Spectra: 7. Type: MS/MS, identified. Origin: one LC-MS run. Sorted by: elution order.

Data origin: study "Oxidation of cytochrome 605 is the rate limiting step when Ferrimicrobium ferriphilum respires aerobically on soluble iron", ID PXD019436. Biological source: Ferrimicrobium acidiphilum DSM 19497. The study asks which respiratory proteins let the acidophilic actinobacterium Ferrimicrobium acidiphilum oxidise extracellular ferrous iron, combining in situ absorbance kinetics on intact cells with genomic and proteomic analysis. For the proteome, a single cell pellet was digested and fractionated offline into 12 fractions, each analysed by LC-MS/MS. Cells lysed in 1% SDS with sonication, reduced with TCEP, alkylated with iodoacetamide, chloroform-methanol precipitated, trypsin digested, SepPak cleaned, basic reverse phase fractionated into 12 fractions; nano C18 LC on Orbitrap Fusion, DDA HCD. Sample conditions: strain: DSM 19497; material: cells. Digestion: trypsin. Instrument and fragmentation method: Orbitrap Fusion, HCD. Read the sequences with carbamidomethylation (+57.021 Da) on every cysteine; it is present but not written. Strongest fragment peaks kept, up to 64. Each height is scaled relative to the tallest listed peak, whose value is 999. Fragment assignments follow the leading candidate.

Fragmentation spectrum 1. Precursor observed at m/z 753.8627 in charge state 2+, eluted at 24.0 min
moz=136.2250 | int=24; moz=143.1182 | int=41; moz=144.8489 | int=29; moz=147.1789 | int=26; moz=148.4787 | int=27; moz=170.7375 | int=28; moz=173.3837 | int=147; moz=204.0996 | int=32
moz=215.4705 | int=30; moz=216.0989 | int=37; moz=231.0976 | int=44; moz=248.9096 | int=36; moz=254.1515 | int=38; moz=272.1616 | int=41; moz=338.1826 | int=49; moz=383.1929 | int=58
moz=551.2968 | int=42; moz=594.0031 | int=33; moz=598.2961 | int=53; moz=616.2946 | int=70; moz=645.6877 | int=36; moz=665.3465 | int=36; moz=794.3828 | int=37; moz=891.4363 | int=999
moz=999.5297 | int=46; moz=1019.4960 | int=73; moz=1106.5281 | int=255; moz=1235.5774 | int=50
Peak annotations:
y2 +YR	338.18
y4 +NV	551.30
y5 +N	665.35
y6 +E	794.38
y7 +P	891.44
y8 +Q	1019.50
y9 +S	1106.53
y10 +E	1235.58
b3 +GLT	272.16
b6 +ESQ	616.29
b3-H2O	254.15
b4-H2O	383.19
a2	143.12
internal SQ	216.10
internal TE	231.10
Top hit: GLTESQPENNVYR - 99%
Modifications: none | Formula: C63H99N19O24 | Source protein: Methylmalonyl-CoA mutase (scpA2, A0A0D8FXC8) | Neutral mass: 1505.711 Da | Order not fixed by the main ion series: G1-T3, N10-V11, Y12-R13

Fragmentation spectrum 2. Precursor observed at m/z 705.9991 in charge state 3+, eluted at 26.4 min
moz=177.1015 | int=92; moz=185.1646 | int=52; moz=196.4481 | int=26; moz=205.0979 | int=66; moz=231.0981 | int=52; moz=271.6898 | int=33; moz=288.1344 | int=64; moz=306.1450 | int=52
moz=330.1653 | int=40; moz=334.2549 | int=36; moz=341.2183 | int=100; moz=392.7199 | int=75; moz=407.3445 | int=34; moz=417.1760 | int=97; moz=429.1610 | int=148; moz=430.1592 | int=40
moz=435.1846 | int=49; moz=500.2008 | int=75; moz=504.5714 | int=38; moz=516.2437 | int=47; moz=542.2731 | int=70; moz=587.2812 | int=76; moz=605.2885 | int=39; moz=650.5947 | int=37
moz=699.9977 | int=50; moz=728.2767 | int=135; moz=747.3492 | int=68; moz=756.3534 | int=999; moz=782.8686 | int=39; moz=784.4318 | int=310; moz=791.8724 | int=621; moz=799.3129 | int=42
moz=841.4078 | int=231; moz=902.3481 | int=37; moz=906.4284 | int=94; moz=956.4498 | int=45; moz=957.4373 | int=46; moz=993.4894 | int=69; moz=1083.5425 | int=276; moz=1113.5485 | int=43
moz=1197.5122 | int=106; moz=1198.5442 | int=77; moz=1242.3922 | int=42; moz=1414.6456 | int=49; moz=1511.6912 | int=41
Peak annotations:
y7	784.43
y7^2	392.72
y10 +PSD	1083.54
y10^2	542.27
y13 +TDD	1414.65
y14 +P	1511.69
y14^2	756.35
y15^2 +A	791.87
y16^2 +V	841.41
y18^2 +TE	956.45
b2 +GF	205.10
b3 +T	306.15
b4 +E	435.18
b6 +VA	605.29
y14-H2O^2	747.35
y15-H2O^2	782.87
b3-H2O	288.13
b4-H2O	417.18
b5-H2O	516.24
b6-H2O	587.28
a2	177.10
parent-H2O^3	700.00
internal TE	231.10
internal TEV	330.17
internal PTDD	429.16
Top hit: GFTEVAPTDDPSDPEGTKPR - 90%
Modifications: none | Formula: C90H138N24O35 | Source protein: Phage tail sheath protein (FEAC_28460, A0A0D8FR14) | Neutral mass: 2114.975 Da | Order not fixed by the main ion series: G1-F2, T8-D10, P11-D13, P14-R20

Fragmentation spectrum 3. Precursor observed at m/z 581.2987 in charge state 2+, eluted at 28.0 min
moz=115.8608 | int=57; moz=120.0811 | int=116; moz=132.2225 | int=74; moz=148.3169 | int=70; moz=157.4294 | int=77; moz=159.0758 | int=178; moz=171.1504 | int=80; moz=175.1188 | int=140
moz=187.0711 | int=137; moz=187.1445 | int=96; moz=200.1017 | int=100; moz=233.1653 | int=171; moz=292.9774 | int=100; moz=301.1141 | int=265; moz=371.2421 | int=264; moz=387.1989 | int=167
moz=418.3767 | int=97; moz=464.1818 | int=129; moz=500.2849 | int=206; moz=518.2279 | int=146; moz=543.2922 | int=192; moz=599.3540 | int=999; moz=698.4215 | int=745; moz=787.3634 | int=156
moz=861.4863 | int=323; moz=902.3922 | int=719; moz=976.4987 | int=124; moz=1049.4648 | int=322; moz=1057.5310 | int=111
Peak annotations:
y1 +R	175.12
y3 +PV	371.24
y4 +E	500.28
y5 +V	599.35
y6 +V	698.42
y7 +Y	861.49
b2 +N[Deamidated]A	187.07
b3 +N	301.11
b4 +Y	464.18
a2	159.08
Top hit: N[Deamidated]ANYVVEPVR - 90%; NAN[Deamidated]YVVEPVR - 5%
Modifications: deamidation on N1 | Formula: C51H80N14O17 | Source protein: DNA-directed RNA polymerase subunit alpha (rpoA, A0A0D8FWV2) | Neutral mass: 1160.583 Da | Order not fixed by the main ion series: N1-A2, P8-V9

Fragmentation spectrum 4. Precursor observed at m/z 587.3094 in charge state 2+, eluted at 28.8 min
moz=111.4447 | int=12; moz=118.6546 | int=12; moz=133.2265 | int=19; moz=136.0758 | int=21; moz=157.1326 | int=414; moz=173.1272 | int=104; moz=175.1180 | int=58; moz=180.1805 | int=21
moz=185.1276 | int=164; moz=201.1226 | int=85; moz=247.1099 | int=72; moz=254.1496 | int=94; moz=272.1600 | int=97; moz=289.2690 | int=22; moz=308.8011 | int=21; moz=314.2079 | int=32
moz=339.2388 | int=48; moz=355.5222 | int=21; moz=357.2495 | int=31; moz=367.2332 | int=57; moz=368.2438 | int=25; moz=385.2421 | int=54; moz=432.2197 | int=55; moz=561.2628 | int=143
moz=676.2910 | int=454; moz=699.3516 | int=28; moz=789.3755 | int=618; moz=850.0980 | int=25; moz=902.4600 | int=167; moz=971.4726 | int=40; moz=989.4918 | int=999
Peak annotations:
y1 +R	175.12
y3 +QE	432.22
y4 +Q[Deamidated]	561.26
y5 +D	676.29
y6 +L	789.38
y7 +L	902.46
y8 +S	989.49
b2 +AI	185.13
b3 +S	272.16
b4 +L	385.24
y8-H2O	971.47
b3-H2O	254.15
b4-H2O	367.23
a2	157.13
a4	357.25
internal IS-CO	173.13
internal IS	201.12
internal ISL	314.21
Top hit: AISLLDQ[Deamidated]QER - 95%
Modifications: deamidation on Q7 | Formula: C49H84N14O19 | Source protein: Uncharacterized protein (FEAC_18150, A0A0D8FT46) | Neutral mass: 1172.604 Da | Order not fixed by the main ion series: A1-I2, Q8-E9

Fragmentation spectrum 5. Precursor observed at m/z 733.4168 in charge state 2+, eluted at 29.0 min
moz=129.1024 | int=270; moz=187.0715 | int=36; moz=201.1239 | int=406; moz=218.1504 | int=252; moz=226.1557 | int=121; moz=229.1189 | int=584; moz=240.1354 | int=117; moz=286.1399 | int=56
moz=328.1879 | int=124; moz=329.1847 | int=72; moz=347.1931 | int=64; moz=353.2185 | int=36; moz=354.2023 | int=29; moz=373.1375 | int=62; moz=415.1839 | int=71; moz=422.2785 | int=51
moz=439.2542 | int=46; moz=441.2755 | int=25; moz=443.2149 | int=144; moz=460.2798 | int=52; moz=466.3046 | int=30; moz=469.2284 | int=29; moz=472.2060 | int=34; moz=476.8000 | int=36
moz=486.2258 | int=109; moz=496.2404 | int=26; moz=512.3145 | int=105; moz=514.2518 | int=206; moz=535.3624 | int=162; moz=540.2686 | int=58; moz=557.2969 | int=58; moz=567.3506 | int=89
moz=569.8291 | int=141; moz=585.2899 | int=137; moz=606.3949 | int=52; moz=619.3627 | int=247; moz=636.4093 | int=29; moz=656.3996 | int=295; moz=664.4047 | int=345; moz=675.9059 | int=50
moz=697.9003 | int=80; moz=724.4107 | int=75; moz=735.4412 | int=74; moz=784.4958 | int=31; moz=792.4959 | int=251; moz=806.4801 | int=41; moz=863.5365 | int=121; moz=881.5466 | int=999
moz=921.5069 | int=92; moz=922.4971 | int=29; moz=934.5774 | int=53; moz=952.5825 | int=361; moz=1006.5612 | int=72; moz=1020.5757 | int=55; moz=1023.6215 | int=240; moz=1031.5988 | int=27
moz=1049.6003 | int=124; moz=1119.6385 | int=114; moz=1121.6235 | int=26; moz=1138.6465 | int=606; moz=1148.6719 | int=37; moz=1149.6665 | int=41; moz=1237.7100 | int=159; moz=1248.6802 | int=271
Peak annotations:
y2 +KA	218.15
y3 +E	347.19
y4 +L	460.28
y6 +PV	656.40
y7 +K	784.50
y8 +P	881.55
y8^2	441.28
y9 +A	952.58
y9^2	476.80
y10 +A	1023.62
y10^2	512.31
y11 +D	1138.65
y11^2	569.83
y12 +V	1237.71
y12^2	619.36
y13^2 +L	675.91
b2 +DL	229.12
b3 +V	328.19
b4 +D	443.21
b5 +A	514.25
b6 +A	585.29
b10	1006.56
b11 +L	1119.64
b12 +E	1248.68
y3-H2O	329.18
y8-H2O	863.54
y9-H2O	934.58
y11-NH3	1121.62
b5-H2O	496.24
a2	201.12
a6	557.30
parent-H2O^2	724.41
internal DA	187.07
internal PK	226.16
internal AAP	240.14
internal VDA	286.14
internal PKPV	422.28
internal PVLE	439.25
internal PKPVL	535.36
internal PVLEK	567.35
internal PKPVLE	664.40
Top hit: DLVDAAPKPVLEKA - 99%
Modifications: none | Formula: C66H112N16O21 | Source protein: Large ribosomal subunit protein bL12 (rplL, A0A0D8FXJ3) | Neutral mass: 1464.819 Da | Order not fixed by the main ion series: P9-V10, K13-A14

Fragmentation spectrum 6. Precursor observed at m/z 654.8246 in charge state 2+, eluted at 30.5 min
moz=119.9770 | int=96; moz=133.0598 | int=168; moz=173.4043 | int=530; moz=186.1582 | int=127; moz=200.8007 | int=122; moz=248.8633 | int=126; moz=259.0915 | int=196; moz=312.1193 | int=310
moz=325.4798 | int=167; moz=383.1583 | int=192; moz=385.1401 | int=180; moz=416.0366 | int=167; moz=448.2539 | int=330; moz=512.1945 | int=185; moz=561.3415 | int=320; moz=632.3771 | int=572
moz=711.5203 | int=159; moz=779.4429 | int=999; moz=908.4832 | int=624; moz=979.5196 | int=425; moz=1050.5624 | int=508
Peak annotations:
y4	448.25
y5 +I	561.34
y6 +A	632.38
y7 +F	779.44
y8 +Q[Deamidated]	908.48
y9 +A	979.52
y10 +A	1050.56
b2 +EQ[Deamidated]	259.09
b3-H2O	312.12
b4-H2O	383.16
b5-H2O	512.19
Top hit: EQ[Deamidated]AAQ[Deamidated]FAITATR - 98%
Modifications: deamidation on Q2 and deamidation on Q5 | Formula: C56H89N15O21 | Source protein: Uncharacterized protein (FEAC_20850, A0A0D8FSH9) | Neutral mass: 1307.635 Da | Order not fixed by the main ion series: E1-Q2, T9-R12

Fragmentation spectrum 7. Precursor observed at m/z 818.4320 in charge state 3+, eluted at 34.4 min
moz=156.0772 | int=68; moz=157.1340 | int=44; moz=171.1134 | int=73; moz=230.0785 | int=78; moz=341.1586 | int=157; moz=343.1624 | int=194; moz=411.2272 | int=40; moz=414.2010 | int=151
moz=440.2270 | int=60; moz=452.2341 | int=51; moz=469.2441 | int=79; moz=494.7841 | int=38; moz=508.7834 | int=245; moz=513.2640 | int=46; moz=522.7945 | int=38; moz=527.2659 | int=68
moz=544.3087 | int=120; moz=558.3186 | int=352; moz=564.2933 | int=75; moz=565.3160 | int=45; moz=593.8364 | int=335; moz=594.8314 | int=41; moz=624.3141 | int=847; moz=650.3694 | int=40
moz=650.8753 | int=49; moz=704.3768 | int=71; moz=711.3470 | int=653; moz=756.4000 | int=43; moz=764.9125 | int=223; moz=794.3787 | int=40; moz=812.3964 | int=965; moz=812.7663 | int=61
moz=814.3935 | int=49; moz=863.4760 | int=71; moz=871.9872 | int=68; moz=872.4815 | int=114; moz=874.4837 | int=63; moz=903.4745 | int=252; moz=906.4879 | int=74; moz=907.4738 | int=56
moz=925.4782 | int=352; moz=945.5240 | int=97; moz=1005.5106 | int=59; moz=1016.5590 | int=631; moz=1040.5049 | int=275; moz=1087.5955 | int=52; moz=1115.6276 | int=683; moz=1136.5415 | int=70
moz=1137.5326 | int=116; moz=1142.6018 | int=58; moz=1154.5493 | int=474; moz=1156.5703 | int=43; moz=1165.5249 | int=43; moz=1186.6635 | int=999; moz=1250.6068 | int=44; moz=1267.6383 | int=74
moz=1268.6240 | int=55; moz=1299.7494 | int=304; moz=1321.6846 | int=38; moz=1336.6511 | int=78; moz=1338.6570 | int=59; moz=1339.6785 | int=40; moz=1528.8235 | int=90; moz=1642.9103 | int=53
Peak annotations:
y1 +H	156.08
y3 +NA	341.16
y4 +V	440.23
y5 +S	527.27
y6 +P	624.31
y7 +S	711.35
y8 +T	812.40
y9 +L	925.48
y10 +D	1040.50
y11 +N	1154.55
y12 +I	1267.64
b2 +AV	171.11
b7	564.29
b10 +PIE	903.47
b11 +I	1016.56
b11^2	508.78
b12 +V	1115.63
b12^2	558.32
b13 +A	1186.66
b13^2	593.84
b14 +I	1299.75
b16 +ND	1528.82
b16^2	764.91
b18^2 +LT	871.99
y8-H2O	794.38
y9-H2O	907.47
y11-H2O	1136.54
y11-NH3	1137.53
y12-NH3	1250.61
b16-NH3^2	756.40
b18-NH3^2	863.48
b19-H2O^2	906.49
parent-NH3^3	812.77
internal ND	230.08
internal IND	343.16
internal AIND	414.20
internal PSVNA	469.24
b18^2 isotope	872.48
Top hit: AVAAGGHPIEIVAINDLTSPSVNAH - 99%
Modifications: none | Formula: C107H173N31O35 | Source protein: Glyceraldehyde-3-phosphate dehydrogenase 2 (gap2, A0A0D8FX59) | Neutral mass: 2452.274 Da | Order not fixed by the main ion series: A1-V2, A3-H7, P8-E10, N23-A24